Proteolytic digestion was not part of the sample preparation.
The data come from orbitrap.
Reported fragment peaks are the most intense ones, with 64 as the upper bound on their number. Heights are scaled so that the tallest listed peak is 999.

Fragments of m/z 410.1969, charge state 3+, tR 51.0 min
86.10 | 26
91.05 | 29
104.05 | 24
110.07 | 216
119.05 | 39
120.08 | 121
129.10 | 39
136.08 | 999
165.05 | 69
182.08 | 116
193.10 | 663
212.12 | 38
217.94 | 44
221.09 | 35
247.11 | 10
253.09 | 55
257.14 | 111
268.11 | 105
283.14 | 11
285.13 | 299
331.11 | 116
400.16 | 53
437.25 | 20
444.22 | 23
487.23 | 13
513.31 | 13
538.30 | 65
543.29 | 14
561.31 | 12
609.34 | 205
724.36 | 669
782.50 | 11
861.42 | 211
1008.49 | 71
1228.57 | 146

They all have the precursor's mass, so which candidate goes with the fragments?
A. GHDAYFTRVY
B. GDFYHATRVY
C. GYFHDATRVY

The answer is C. Matched ions (b and y): 3 for A, 4 for B and 8 for C.

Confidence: 99%
Assignments:
- y1, 182.08
- y3, 437.25
- y4, 538.30
- y5, 609.34
- y6, 724.36
- y7, 861.42
- y8, 1008.49
- b2, 221.09
- a2, 193.10
- precursor, 1228.57
- internal-HD, 253.09
- internal-FH-CO, 257.14
- internal-FH, 285.13
- internal-FHD, 400.16
- internal-DATR, 444.22
- imm. H, 110.07
- imm. F, 120.08
- imm. Y, 136.08